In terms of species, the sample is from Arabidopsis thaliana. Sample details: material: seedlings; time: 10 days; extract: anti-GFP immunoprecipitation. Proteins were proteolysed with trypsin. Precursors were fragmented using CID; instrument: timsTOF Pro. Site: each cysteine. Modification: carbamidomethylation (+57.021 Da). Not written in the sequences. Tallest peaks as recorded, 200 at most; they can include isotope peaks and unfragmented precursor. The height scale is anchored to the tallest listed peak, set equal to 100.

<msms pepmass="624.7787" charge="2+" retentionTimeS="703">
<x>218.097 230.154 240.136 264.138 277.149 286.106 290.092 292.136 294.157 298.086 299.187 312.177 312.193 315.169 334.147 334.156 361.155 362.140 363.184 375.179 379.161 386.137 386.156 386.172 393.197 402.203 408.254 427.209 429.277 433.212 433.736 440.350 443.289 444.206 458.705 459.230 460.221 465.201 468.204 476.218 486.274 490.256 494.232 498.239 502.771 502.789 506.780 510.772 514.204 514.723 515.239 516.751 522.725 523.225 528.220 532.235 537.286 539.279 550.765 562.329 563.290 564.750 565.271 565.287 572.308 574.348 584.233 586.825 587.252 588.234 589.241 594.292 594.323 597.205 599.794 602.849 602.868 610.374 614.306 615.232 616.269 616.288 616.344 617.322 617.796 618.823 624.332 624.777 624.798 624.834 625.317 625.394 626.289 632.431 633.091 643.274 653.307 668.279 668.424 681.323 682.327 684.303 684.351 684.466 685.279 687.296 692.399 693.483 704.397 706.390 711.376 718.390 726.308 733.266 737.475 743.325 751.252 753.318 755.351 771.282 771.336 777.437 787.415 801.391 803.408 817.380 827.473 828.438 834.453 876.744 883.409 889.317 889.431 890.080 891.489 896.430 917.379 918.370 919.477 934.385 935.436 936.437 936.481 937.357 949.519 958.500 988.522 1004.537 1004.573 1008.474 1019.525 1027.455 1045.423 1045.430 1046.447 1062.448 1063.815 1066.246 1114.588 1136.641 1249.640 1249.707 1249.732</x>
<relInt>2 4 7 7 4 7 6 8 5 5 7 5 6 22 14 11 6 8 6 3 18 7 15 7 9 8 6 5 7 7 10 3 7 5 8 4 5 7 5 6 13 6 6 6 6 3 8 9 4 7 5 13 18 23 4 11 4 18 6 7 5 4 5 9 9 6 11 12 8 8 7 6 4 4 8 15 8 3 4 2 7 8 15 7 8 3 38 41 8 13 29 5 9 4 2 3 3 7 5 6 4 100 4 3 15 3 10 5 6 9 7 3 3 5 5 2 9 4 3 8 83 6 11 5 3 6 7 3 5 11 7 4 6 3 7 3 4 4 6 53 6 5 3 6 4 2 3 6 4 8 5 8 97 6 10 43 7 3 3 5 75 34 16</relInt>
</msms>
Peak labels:
312.177: y2
315.169: b3
361.155: internal QYS-18
379.161: internal QYS
386.172: y6^2+
427.209: y3
460.221: b4-18
476.218: internal QYSP
522.725: y8-18^2+
523.225: y8-18^2+ isotope
565.271: b5
616.269: precursor-17^2+
624.777: precursor^2+
684.303: y5
753.318: y6-18
771.336: y6
917.379: y7-17
934.385: y7
937.357: b8
1045.423: y8-17
1062.448: y8
Interpretation: SVQYSPCDHR
Est. probability: 98%
Bonds covered: 6 of 9
Residues whose order the peaks leave open: S1-V2, P6-C7, H9-R10